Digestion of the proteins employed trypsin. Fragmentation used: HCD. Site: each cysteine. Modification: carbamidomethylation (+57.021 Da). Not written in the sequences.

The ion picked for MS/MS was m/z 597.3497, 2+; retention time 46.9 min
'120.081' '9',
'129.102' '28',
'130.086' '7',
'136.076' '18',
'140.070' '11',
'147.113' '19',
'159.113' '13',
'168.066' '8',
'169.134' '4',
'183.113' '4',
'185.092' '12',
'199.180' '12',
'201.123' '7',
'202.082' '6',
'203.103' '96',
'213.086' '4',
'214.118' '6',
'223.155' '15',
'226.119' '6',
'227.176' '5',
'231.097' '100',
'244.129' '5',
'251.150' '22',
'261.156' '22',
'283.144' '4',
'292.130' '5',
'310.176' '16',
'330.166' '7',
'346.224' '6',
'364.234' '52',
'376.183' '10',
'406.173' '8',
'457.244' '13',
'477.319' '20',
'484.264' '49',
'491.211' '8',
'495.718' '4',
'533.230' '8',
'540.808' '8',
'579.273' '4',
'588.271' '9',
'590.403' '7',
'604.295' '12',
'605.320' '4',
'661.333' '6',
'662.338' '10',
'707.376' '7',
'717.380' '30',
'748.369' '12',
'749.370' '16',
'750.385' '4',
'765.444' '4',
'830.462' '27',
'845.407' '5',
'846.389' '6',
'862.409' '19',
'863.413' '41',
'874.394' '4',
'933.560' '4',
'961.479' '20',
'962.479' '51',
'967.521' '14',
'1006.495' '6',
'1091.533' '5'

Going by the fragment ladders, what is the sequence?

The precursor m/z of 597.3497 at charge 2+ translates to a neutral mass of 1192.685 Da.

y ions read from the C-terminal end; the starting point is water plus a proton (19.018):
y1 147.113: +128.095 = K
y2 261.156: +114.043 = N
y3 376.183: +115.027 = D
y4 491.211: +115.028 = D
y5 604.295: +113.084 = L/I
y6 717.380: +113.085 = L/I
y7 830.462: +113.082 = L/I
y8 967.521: +137.059 = H
Remainder from the last y ion to MH+: 226.17 = possibly L/I + L/I

The b-ion series, read from the N-terminus, with a start of 1.007 (one proton):
b2 227.176: +226.169 = possibly L/I + L/I
b3 364.234: +137.058 = H
b4 477.319: +113.085 = L/I
b5 590.403: +113.084 = L/I

These singly charged ions give only part of the sequence: <226.169>HLLLDDNK. L stands for leucine or isoleucine, which have the same mass.

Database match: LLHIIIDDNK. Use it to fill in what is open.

LL weighs 226.168, for the gap of 226.169.
The peptide's calculated mass is 1192.682 Da.

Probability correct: 99%
Ions assigned: y1 at 147.113; y2 at 261.156; y3 at 376.183; y4 at 491.211; y5 at 604.295; y6 at 717.380; y7 at 830.462; y8 at 967.521; y8(2+) at 484.264; y9(2+) at 540.808; b2 at 227.176; b3 at 364.234; b4 at 477.319; b5 at 590.403; y1-H2O at 129.102; y1-NH3 at 130.086; y2-NH3 at 244.129; b3-H2O at 346.224; a2 at 199.180